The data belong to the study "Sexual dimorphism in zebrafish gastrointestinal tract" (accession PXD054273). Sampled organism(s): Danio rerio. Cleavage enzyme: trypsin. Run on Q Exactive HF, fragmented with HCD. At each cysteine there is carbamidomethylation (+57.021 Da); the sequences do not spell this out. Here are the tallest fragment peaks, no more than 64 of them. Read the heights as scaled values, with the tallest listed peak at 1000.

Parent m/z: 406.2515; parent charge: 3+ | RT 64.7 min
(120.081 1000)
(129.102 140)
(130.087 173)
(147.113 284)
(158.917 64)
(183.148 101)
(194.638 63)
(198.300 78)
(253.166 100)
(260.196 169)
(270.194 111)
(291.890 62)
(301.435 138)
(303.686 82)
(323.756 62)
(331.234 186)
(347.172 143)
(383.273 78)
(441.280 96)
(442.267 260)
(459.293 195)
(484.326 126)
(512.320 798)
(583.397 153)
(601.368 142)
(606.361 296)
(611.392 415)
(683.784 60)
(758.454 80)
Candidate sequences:
* LRLEVFQALK, 0.99
Calculated mass: 1215.7339 Da
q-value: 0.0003
Protein: Neutral ceramidase (asah2, Q5W7F1)
Taxon: Danio rerio
Measured neutral mass: 1215.733 Da
Stretches of unproven order: L1-R2
Labelled peaks:
| m/z | ion |
|---|---|
| 147.113 | y1 |
| 260.196 | y2 |
| 331.234 | y3 |
| 459.293 | y4 |
| 606.361 | y5 |
| 303.686 | y5++ |
| 270.194 | b2 |
| 383.273 | b3 |
| 512.320 | b4 |
| 611.392 | b5 |
| 758.454 | b6 |
| 129.102 | y1-H2O |
| 130.087 | y1-NH3 |
| 441.280 | y4-H2O |
| 442.267 | y4-NH3 |
| 253.166 | b2-NH3 |
| 484.326 | a4 |
| 583.397 | a5 |
| 347.172 | internal FQA |
| 120.081 | F immonium |